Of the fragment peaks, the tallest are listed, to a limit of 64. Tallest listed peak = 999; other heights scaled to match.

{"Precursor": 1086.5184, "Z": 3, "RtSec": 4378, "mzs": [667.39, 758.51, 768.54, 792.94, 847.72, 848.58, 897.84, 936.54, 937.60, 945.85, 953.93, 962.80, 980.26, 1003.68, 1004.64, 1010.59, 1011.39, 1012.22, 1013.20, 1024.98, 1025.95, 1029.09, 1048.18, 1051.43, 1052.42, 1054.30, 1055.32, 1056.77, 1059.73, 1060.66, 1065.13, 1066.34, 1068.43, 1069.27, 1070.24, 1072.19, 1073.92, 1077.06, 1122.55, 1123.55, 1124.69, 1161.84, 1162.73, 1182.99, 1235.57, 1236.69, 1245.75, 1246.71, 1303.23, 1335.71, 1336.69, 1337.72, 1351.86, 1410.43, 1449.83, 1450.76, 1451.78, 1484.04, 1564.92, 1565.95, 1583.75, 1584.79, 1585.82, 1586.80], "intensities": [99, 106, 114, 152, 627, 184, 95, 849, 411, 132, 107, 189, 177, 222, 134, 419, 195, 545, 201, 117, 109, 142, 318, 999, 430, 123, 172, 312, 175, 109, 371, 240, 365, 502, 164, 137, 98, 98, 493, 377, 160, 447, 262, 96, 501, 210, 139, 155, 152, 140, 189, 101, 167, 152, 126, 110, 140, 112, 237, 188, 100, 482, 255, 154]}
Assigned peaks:
ion	m/z
y(9)	1051.43
y(8)	936.54
y(15)^2	847.72
b(18)^2	1012.22
y(11)	1235.57
y(10)	1122.55
b(21)^2	1161.84
y(9) 13C	1052.42
y(27)^3	1010.59
y(8) 13C	937.60
y(10) 13C	1123.55
b(19)^2	1068.43
b(14)	1564.92
y(11) 13C	1236.69
b(17)^2	962.80
b(14) 13C	1565.95
b(19)-18^2	1059.73
b(25)-18^2	1351.86
y(23)^2	1303.23
y(25)^2	1410.43
b(12)	1335.71
y(22)^2 or b(23)^2	1245.75
b(13)	1449.83
b(7) or y(6)	768.54
b(13) 13C	1450.76
y(5)	667.39
Matches:
#1 IDPLTLDGLHM[+15.9949]LNDPDM[+15.9949]VLADPATEDTFR (prob. 0.90)
Mods: oxidation on M11 and oxidation on M17 | Formula: C140H221N35O50S2 | Monoisotopic mass: 3256.5268 Da | Mass error: +2.0 ppm | Matched intensity: 56% | Backbone bonds with an ion: 12 of 28 | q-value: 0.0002 | Taxon: Mus musculus | Measured neutral mass: 3256.533 Da | Stretches of unproven order: I1-D2, P3-L4, T5-L6, D7-L12, P15-M17, P22-T24, E25-R29

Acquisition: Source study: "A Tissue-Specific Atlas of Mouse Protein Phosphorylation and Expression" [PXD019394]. The sample originates from Mus musculus. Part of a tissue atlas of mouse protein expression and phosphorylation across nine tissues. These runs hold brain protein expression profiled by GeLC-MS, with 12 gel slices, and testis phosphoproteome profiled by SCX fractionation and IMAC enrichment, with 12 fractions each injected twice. Sample details: run type: fraction series; material: brain; extract: whole proteome, in-gel tryptic digest; fraction: 6. Protein digestion was performed with trypsin. Note that the data were acquired on LTQ Orbitrap with CID fragmentation. MS2 resolution: low (0.5 m/z tolerance).